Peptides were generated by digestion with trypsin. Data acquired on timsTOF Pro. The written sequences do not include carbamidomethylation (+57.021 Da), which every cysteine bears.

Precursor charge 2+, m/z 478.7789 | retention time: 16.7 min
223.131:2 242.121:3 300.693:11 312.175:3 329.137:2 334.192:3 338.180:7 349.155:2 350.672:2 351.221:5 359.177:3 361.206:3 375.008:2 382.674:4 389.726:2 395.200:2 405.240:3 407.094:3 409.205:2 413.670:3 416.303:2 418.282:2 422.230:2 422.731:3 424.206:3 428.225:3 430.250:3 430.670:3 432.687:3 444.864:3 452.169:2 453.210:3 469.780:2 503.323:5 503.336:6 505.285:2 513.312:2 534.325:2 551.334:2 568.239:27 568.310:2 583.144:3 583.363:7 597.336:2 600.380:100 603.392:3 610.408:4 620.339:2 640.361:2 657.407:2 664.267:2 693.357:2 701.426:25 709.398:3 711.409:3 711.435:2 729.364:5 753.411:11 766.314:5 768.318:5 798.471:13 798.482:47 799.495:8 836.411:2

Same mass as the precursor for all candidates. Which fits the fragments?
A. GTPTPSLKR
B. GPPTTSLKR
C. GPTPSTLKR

The peptide is GTPTPSLKR (A).

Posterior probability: 0.99
Fragment annotation: 600.380 -> y5, 798.482 -> y7, 701.426 -> y6, 300.693 -> y5^2, 583.363 -> y5-NH3, 503.336 -> y4, 351.221 -> y6^2, 469.780 -> parent-H2O^2, 416.303 -> y3